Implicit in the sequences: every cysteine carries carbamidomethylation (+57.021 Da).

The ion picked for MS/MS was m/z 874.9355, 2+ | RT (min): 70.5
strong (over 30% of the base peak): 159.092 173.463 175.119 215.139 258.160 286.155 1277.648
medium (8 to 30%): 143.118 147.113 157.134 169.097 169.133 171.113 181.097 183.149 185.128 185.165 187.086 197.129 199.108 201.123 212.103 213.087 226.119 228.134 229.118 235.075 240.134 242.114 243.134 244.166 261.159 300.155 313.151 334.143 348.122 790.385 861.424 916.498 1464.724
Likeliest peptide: VWAN(+0.98)PTYANEVLGWK (prob. 0.55)
Neutral mass: 1747.856 Da
Labelled peaks:
  147.113 y1
  916.498 y8
  1277.648 y11
  286.155 b2
  258.160 a2
  159.092 imm. W

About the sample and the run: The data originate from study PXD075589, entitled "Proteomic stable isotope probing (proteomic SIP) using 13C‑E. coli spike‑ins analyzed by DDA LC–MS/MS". Fecal and culture pellets lysed in SDS/DTT with sonication, TCA/acetone precipitation, urea resolubilisation, iodoacetamide alkylation, FASP trypsin digestion, desalting; spike-in mixes analysed by nanoLC-MS/MS (XSelect CSH C18) on Orbitrap Fusion in DDA mode. The peptides come from proteins digested with trypsin. Instrument and fragmentation method: Orbitrap Fusion, HCD.